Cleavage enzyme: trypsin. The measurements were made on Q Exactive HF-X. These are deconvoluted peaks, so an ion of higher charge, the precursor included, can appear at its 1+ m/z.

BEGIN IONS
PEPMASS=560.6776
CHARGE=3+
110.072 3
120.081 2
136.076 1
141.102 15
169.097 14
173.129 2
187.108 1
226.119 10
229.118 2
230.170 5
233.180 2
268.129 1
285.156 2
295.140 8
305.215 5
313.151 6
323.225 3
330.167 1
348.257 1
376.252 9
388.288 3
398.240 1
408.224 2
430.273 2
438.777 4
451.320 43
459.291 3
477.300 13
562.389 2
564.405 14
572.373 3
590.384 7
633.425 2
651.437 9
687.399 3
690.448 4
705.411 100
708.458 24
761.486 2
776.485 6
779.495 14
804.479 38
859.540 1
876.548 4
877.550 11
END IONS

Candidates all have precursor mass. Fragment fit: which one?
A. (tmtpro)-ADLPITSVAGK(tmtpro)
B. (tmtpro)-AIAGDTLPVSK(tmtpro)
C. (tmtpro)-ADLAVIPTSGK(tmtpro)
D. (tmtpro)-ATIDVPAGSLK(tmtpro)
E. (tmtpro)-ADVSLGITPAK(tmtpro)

D
The counts of b and y ions that match are 2 for A, 2 for B, 2 for C, 12 for D and 2 for E.

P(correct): 99%
Peak annotations: y1 = 451.320; y2 = 564.405; y3 = 651.437; y4 = 708.458; y5 = 779.495; y6 = 876.548; y6^2+ = 438.777; b1 = 376.252; b2 = 477.300; b3 = 590.384; b4 = 705.411; b5 = 804.479; y3-H2O = 633.425; y4-H2O = 690.448; y5-H2O = 761.486; b2-H2O = 459.291; b3-H2O = 572.373; b4-H2O = 687.399; a1 = 348.257; a3 = 562.389; a5 = 776.485; internal PA-CO = 141.102; internal PA = 169.097; internal PAG = 226.119; internal ID = 229.118; internal PAGS = 313.151; internal TID = 330.167; intact tag = 305.215